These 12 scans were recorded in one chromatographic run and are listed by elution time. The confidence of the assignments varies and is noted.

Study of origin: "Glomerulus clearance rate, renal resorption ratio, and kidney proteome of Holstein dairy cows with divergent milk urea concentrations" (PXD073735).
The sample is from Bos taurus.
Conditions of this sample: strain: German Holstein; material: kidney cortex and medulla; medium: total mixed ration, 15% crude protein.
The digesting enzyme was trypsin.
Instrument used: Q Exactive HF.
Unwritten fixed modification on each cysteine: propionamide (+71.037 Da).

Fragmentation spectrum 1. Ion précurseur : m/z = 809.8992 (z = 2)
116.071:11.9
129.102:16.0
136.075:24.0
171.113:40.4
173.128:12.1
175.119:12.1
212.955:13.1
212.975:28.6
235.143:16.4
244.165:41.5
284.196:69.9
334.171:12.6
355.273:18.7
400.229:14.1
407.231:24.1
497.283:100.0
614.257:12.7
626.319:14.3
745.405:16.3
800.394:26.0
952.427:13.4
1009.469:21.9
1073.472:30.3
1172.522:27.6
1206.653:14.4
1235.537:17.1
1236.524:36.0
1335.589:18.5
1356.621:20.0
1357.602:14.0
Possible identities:
- VALVYGQM[Oxidation]N[Deamidated]EPPGAR (80%)
- VALVYGQ[Deamidated]M[Oxidation]NEPPGAR (20%)
The site of the modification is ambiguous.
Labelled peaks for the leading candidate:
116.071:11.9 [n/a]
129.102:16.0 [n/a]
136.075:24.0 [Y immonium]
171.113:40.4 [b2]
173.128:12.1 [n/a]
175.119:12.1 [y1]
212.955:13.1 [n/a]
212.975:28.6 [n/a]
235.143:16.4 [n/a]
244.165:41.5 [n/a]
284.196:69.9 [b3]
334.171:12.6 [n/a]
355.273:18.7 [n/a]
400.229:14.1 [y4]
407.231:24.1 [n/a]
497.283:100.0 [y5]
614.257:12.7 [n/a]
626.319:14.3 [y6]
745.405:16.3 [n/a]
800.394:26.0 [n/a]
952.427:13.4 [n/a]
1009.469:21.9 [y10-CH4SO]
1073.472:30.3 [y10]
1172.522:27.6 [n/a]
1206.653:14.4 [n/a]
1235.537:17.1 [n/a]
1236.524:36.0 [y11]
1335.589:18.5 [y12]
1356.621:20.0 [b13-NH3]
1357.602:14.0 [n/a]

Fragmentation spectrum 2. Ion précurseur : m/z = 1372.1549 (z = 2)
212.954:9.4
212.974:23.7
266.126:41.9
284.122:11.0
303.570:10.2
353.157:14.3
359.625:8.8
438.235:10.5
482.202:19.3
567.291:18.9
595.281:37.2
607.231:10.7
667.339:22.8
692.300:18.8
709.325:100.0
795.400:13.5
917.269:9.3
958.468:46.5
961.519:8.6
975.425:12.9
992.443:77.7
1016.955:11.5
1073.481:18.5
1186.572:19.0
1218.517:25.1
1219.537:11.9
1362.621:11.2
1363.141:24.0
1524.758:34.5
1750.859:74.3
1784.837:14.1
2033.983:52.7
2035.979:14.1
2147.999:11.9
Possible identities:
- HQSEINPGEPEPQILDYQTQQYK selected as M+1 (99%)
Labelled peaks:
212.954:9.4 [n/a]
212.974:23.7 [n/a]
266.126:41.9 [b2]
284.122:11.0 [int(PGE)]
303.570:10.2 [n/a]
353.157:14.3 [b3]
359.625:8.8 [n/a]
438.235:10.5 [y3]
482.202:19.3 [b4]
567.291:18.9 [a5]
595.281:37.2 [b5]
607.231:10.7 [n/a]
667.339:22.8 [y5]
692.300:18.8 [b6-NH3]
709.325:100.0 [b6]
795.400:13.5 [y6]
917.269:9.3 [n/a]
958.468:46.5 [y7]
961.519:8.6 [n/a]
975.425:12.9 [b9-NH3]
992.443:77.7 [b9]
1016.955:11.5 [n/a]
1073.481:18.5 [y8]
1186.572:19.0 [y9]
1218.517:25.1 [b11]
1219.537:11.9 [n/a]
1362.621:11.2 [n/a]
1363.141:24.0 [precursor-NH3++]
1524.758:34.5 [y12]
1750.859:74.3 [y14]
1784.837:14.1 [b16]
2033.983:52.7 [y17]
2035.979:14.1 [n/a]
2147.999:11.9 [y18]

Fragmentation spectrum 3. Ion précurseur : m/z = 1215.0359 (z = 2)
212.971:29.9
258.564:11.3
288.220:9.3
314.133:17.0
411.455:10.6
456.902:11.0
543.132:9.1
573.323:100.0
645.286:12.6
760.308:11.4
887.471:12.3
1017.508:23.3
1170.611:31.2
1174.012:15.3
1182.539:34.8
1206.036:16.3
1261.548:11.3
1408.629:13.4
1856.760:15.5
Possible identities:
- DSAQKDDM[Oxidation]IFEDCGNVPSELK selected as M+1 (90%)
Labelled peaks:
212.971:29.9 [n/a]
258.564:11.3 [n/a]
288.220:9.3 [n/a]
314.133:17.0 [int(PSE)]
411.455:10.6 [n/a]
456.902:11.0 [n/a]
543.132:9.1 [n/a]
573.323:100.0 [y5]
645.286:12.6 [b6]
760.308:11.4 [b7]
887.471:12.3 [n/a]
1017.508:23.3 [y9]
1170.611:31.2 [n/a]
1174.012:15.3 [n/a]
1182.539:34.8 [precursor-CH4SO++]
1206.036:16.3 [precursor-NH3++]
1261.548:11.3 [y11]
1408.629:13.4 [y12]
1856.760:15.5 [n/a]

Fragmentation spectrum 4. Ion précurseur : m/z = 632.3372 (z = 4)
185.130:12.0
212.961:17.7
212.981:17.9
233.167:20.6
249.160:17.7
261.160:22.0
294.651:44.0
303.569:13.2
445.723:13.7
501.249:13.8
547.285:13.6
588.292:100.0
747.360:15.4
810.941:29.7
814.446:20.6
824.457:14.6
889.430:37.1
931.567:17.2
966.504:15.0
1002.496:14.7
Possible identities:
- VMDKLNLPKPQQIDFAVPANMR selected as M+1 (55%)
Labelled peaks:
185.130:12.0 [n/a]
212.961:17.7 [n/a]
212.981:17.9 [n/a]
233.167:20.6 [n/a]
249.160:17.7 [n/a]
261.160:22.0 [n/a]
294.651:44.0 [y5++]
303.569:13.2 [n/a]
445.723:13.7 [n/a]
501.249:13.8 [n/a]
547.285:13.6 [n/a]
588.292:100.0 [y5]
747.360:15.4 [n/a]
810.941:29.7 [b14++]
814.446:20.6 [b7]
824.457:14.6 [n/a]
889.430:37.1 [n/a]
931.567:17.2 [n/a]
966.504:15.0 [n/a]
1002.496:14.7 [y9-H2O]

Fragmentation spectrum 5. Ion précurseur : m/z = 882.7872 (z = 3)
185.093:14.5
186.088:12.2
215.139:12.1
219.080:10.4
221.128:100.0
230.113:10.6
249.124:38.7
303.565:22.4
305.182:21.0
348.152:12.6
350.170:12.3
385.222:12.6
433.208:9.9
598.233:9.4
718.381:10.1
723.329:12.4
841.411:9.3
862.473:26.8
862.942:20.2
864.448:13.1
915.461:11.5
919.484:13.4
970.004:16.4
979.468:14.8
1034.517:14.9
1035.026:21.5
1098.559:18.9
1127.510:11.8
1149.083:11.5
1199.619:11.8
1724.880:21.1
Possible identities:
- TFTTQETITNAETAKEW[Oxidation]FLLSAK (35%)
Labelled peaks:
185.093:14.5 [n/a]
186.088:12.2 [int(NA)]
215.139:12.1 [int(TI)]
219.080:10.4 [n/a]
221.128:100.0 [a2]
230.113:10.6 [int(TQ)]
249.124:38.7 [b2]
303.565:22.4 [n/a]
305.182:21.0 [y3]
348.152:12.6 [n/a]
350.170:12.3 [b3]
385.222:12.6 [n/a]
433.208:9.9 [b4-H2O]
598.233:9.4 [n/a]
718.381:10.1 [n/a]
723.329:12.4 [n/a]
841.411:9.3 [n/a]
862.473:26.8 [y7-H2O]
862.942:20.2 [y15++]
864.448:13.1 [n/a]
915.461:11.5 [n/a]
919.484:13.4 [y16++]
970.004:16.4 [y17++]
979.468:14.8 [n/a]
1034.517:14.9 [y18++]
1035.026:21.5 [y18++ isotope]
1098.559:18.9 [y19++]
1127.510:11.8 [n/a]
1149.083:11.5 [y20++]
1199.619:11.8 [y21++]
1724.880:21.1 [y15]

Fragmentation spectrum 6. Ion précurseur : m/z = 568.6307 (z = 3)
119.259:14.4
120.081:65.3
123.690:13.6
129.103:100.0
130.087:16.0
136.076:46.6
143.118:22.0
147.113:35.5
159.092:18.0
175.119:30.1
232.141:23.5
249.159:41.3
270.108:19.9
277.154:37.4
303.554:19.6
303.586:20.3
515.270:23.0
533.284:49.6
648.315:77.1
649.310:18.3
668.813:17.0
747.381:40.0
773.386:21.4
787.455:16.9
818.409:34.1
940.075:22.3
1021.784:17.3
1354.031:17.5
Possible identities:
- YIVQPDGLAVDW[Oxidation]VGR (75%)
Labelled peaks:
119.259:14.4 [n/a]
120.081:65.3 [n/a]
123.690:13.6 [n/a]
129.103:100.0 [n/a]
130.087:16.0 [n/a]
136.076:46.6 [Y immonium]
143.118:22.0 [n/a]
147.113:35.5 [n/a]
159.092:18.0 [W immonium]
175.119:30.1 [y1]
232.141:23.5 [y2]
249.159:41.3 [a2]
270.108:19.9 [int(PDG)]
277.154:37.4 [b2]
303.554:19.6 [n/a]
303.586:20.3 [n/a]
515.270:23.0 [y4-H2O]
533.284:49.6 [y4]
648.315:77.1 [y5]
649.310:18.3 [n/a]
668.813:17.0 [n/a]
747.381:40.0 [y6]
773.386:21.4 [b7]
787.455:16.9 [n/a]
818.409:34.1 [y7]
940.075:22.3 [n/a]
1021.784:17.3 [n/a]
1354.031:17.5 [n/a]

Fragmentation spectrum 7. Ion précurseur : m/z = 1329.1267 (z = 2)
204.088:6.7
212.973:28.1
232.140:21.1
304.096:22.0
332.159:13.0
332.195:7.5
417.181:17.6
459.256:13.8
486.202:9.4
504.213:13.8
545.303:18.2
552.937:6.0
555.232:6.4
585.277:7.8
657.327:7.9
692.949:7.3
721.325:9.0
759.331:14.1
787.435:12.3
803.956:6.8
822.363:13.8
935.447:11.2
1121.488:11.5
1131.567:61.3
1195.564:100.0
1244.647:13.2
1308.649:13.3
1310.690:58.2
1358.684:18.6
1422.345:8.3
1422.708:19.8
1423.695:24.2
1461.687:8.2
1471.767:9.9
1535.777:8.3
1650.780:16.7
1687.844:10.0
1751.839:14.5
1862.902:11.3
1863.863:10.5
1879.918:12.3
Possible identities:
- CELSSSVQTDINLPYLTM[Oxidation]DASGPK selected as M+1 (99%)
Labelled peaks:
204.088:6.7 [n/a]
212.973:28.1 [n/a]
232.140:21.1 [n/a]
304.096:22.0 [b2]
332.159:13.0 [n/a]
332.195:7.5 [n/a]
417.181:17.6 [b3]
459.256:13.8 [y5]
486.202:9.4 [b4-H2O]
504.213:13.8 [b4]
545.303:18.2 [n/a]
552.937:6.0 [n/a]
555.232:6.4 [n/a]
585.277:7.8 [n/a]
657.327:7.9 [n/a]
692.949:7.3 [n/a]
721.325:9.0 [y7]
759.331:14.1 [b7-H2O]
787.435:12.3 [n/a]
803.956:6.8 [n/a]
822.363:13.8 [y8]
935.447:11.2 [y9]
1121.488:11.5 [b10]
1131.567:61.3 [y11-CH4SO]
1195.564:100.0 [y11]
1244.647:13.2 [y12-CH4SO]
1308.649:13.3 [y12]
1310.690:58.2 [n/a]
1358.684:18.6 [n/a]
1422.345:8.3 [n/a]
1422.708:19.8 [y13]
1423.695:24.2 [n/a]
1461.687:8.2 [b13]
1471.767:9.9 [n/a]
1535.777:8.3 [y14]
1650.780:16.7 [y15]
1687.844:10.0 [y16-CH4SO]
1751.839:14.5 [y16]
1862.902:11.3 [y17-NH3]
1863.863:10.5 [n/a]
1879.918:12.3 [y17]

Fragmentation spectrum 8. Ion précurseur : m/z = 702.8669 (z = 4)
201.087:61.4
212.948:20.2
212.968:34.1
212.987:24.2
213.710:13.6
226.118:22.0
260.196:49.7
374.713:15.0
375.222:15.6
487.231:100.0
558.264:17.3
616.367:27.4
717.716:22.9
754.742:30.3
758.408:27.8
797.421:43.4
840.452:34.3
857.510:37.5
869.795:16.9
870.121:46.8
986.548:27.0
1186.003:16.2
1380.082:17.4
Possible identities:
- EAAEQQVTHLTEELNKEAAVIQDLK selected as M+1 (85%)
Labelled peaks:
201.087:61.4 [b2]
212.948:20.2 [n/a]
212.968:34.1 [n/a]
212.987:24.2 [n/a]
213.710:13.6 [n/a]
226.118:22.0 [n/a]
260.196:49.7 [y2]
374.713:15.0 [n/a]
375.222:15.6 [y3]
487.231:100.0 [n/a]
558.264:17.3 [n/a]
616.367:27.4 [y5]
717.716:22.9 [y19+++]
754.742:30.3 [n/a]
758.408:27.8 [n/a]
797.421:43.4 [n/a]
840.452:34.3 [n/a]
857.510:37.5 [y8]
869.795:16.9 [y23+++]
870.121:46.8 [n/a]
986.548:27.0 [y9]
1186.003:16.2 [n/a]
1380.082:17.4 [n/a]

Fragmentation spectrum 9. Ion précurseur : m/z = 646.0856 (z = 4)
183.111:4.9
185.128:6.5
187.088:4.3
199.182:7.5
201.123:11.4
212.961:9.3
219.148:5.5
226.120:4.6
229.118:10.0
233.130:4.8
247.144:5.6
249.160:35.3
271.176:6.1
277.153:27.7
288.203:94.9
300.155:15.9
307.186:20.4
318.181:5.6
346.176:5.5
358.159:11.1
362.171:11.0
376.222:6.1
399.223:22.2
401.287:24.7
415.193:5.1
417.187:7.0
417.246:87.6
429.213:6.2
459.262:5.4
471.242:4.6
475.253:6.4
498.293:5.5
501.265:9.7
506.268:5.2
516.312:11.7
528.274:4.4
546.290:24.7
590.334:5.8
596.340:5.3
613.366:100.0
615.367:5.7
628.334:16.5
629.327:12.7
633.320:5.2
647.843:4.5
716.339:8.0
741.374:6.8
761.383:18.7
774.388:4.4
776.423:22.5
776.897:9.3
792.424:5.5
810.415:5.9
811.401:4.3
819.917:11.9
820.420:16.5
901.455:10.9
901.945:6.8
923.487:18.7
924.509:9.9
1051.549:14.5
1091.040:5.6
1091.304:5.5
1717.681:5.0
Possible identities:
- LYVTTSLYSAWDKQFYPDLIR selected as M+2 (99%)
Labelled peaks:
183.111:4.9 [int(VT-H2O)]
185.128:6.5 [n/a]
187.088:4.3 [n/a]
199.182:7.5 [n/a]
201.123:11.4 [int(VT)]
212.961:9.3 [n/a]
219.148:5.5 [n/a]
226.120:4.6 [n/a]
229.118:10.0 [int(DL)]
233.130:4.8 [n/a]
247.144:5.6 [n/a]
249.160:35.3 [a2]
271.176:6.1 [y2-NH3]
277.153:27.7 [b2]
288.203:94.9 [y2]
300.155:15.9 [n/a]
307.186:20.4 [y5++]
318.181:5.6 [n/a]
346.176:5.5 [n/a]
358.159:11.1 [n/a]
362.171:11.0 [n/a]
376.222:6.1 [b3]
399.223:22.2 [n/a]
401.287:24.7 [y3]
415.193:5.1 [n/a]
417.187:7.0 [n/a]
417.246:87.6 [n/a]
429.213:6.2 [n/a]
459.262:5.4 [b4-H2O]
471.242:4.6 [n/a]
475.253:6.4 [n/a]
498.293:5.5 [n/a]
501.265:9.7 [n/a]
506.268:5.2 [n/a]
516.312:11.7 [y4]
528.274:4.4 [n/a]
546.290:24.7 [n/a]
590.334:5.8 [y9++]
596.340:5.3 [y5-NH3]
613.366:100.0 [y5]
615.367:5.7 [n/a]
628.334:16.5 [n/a]
629.327:12.7 [n/a]
633.320:5.2 [n/a]
647.843:4.5 [y10++]
716.339:8.0 [n/a]
741.374:6.8 [n/a]
761.383:18.7 [n/a]
774.388:4.4 [n/a]
776.423:22.5 [y6]
776.897:9.3 [n/a]
792.424:5.5 [n/a]
810.415:5.9 [n/a]
811.401:4.3 [y13-NH3++]
819.917:11.9 [y13++]
820.420:16.5 [y13++ isotope]
901.455:10.9 [y14++]
901.945:6.8 [n/a]
923.487:18.7 [y7]
924.509:9.9 [n/a]
1051.549:14.5 [y8]
1091.040:5.6 [n/a]
1091.304:5.5 [n/a]
1717.681:5.0 [n/a]

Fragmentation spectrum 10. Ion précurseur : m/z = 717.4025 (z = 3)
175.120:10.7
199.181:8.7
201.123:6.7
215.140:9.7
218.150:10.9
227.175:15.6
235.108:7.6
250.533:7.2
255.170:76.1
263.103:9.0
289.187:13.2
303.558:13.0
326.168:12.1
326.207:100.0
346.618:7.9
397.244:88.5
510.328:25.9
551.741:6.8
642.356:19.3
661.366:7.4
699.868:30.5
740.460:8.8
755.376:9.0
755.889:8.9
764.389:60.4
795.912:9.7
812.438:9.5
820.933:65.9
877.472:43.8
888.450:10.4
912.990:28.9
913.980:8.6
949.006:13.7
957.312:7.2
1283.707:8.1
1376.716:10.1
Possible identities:
- [Formyl]-LLAALLEDEGGSGRPLLQAAK (85%)
Labelled peaks:
175.120:10.7 [n/a]
199.181:8.7 [n/a]
201.123:6.7 [y2-NH3]
215.140:9.7 [n/a]
218.150:10.9 [y2]
227.175:15.6 [a2]
235.108:7.6 [n/a]
250.533:7.2 [n/a]
255.170:76.1 [b2]
263.103:9.0 [n/a]
289.187:13.2 [y3]
303.558:13.0 [n/a]
326.168:12.1 [n/a]
326.207:100.0 [b3]
346.618:7.9 [n/a]
397.244:88.5 [b4]
510.328:25.9 [b5]
551.741:6.8 [n/a]
642.356:19.3 [y13++]
661.366:7.4 [n/a]
699.868:30.5 [y14++]
740.460:8.8 [y7]
755.376:9.0 [n/a]
755.889:8.9 [n/a]
764.389:60.4 [y15++]
795.912:9.7 [n/a]
812.438:9.5 [n/a]
820.933:65.9 [y16++]
877.472:43.8 [y17++]
888.450:10.4 [n/a]
912.990:28.9 [y18++]
913.980:8.6 [n/a]
949.006:13.7 [n/a]
957.312:7.2 [n/a]
1283.707:8.1 [y13]
1376.716:10.1 [n/a]

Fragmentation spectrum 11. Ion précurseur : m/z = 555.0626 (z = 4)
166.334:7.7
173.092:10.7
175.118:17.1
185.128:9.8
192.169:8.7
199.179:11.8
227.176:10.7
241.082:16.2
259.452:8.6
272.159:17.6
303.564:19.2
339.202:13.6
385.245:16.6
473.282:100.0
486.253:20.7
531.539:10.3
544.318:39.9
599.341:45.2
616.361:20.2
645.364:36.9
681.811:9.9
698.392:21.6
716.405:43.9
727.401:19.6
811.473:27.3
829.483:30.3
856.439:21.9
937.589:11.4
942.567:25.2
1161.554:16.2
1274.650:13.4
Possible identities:
- KLDELQEFSAIILATAGLQR selected as M+1 (99%)
Labelled peaks:
166.334:7.7 [n/a]
173.092:10.7 [int(AT)]
175.118:17.1 [y1]
185.128:9.8 [int(AI)]
192.169:8.7 [n/a]
199.179:11.8 [int(II-CO)]
227.176:10.7 [int(II)]
241.082:16.2 [n/a]
259.452:8.6 [n/a]
272.159:17.6 [int(SAI)]
303.564:19.2 [n/a]
339.202:13.6 [b3-H2O]
385.245:16.6 [int(SAII)]
473.282:100.0 [y4]
486.253:20.7 [b4]
531.539:10.3 [n/a]
544.318:39.9 [y5]
599.341:45.2 [b5]
616.361:20.2 [n/a]
645.364:36.9 [y6]
681.811:9.9 [n/a]
698.392:21.6 [y7-H2O]
716.405:43.9 [y7]
727.401:19.6 [b6]
811.473:27.3 [y8-H2O]
829.483:30.3 [y8]
856.439:21.9 [b7]
937.589:11.4 [n/a]
942.567:25.2 [y9]
1161.554:16.2 [n/a]
1274.650:13.4 [b11]

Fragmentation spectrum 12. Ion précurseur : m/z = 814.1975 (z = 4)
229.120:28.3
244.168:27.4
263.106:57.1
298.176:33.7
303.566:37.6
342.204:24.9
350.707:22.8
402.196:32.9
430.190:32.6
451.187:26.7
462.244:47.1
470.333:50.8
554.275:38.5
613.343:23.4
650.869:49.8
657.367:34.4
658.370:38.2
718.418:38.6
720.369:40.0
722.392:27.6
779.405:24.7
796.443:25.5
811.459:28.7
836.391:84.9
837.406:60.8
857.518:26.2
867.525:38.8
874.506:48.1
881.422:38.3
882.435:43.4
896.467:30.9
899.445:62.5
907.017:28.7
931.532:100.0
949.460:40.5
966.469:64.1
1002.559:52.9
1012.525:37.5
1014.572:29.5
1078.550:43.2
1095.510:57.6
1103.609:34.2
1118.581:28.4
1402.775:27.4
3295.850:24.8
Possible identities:
- SENVQDLLLLDVTPLSLGIETAGGVM[Oxidation]TPLIK selected as M+1 (90%)
Labelled peaks:
229.120:28.3 [n/a]
244.168:27.4 [n/a]
263.106:57.1 [n/a]
298.176:33.7 [int(VTP)]
303.566:37.6 [n/a]
342.204:24.9 [int(DLL)]
350.707:22.8 [y6-H2O++]
402.196:32.9 [a4]
430.190:32.6 [b4]
451.187:26.7 [n/a]
462.244:47.1 [n/a]
470.333:50.8 [y4]
554.275:38.5 [n/a]
613.343:23.4 [n/a]
650.869:49.8 [n/a]
657.367:34.4 [n/a]
658.370:38.2 [n/a]
718.418:38.6 [y6]
720.369:40.0 [n/a]
722.392:27.6 [n/a]
779.405:24.7 [n/a]
796.443:25.5 [n/a]
811.459:28.7 [n/a]
836.391:84.9 [n/a]
837.406:60.8 [n/a]
857.518:26.2 [n/a]
867.525:38.8 [y9-CH4SO]
874.506:48.1 [y8]
881.422:38.3 [b8-H2O]
882.435:43.4 [b8-NH3]
896.467:30.9 [n/a]
899.445:62.5 [b8]
907.017:28.7 [y18++]
931.532:100.0 [y9]
949.460:40.5 [n/a]
966.469:64.1 [n/a]
1002.559:52.9 [y10]
1012.525:37.5 [b9]
1014.572:29.5 [n/a]
1078.550:43.2 [n/a]
1095.510:57.6 [n/a]
1103.609:34.2 [y11]
1118.581:28.4 [n/a]
1402.775:27.4 [y14]
3295.850:24.8 [n/a]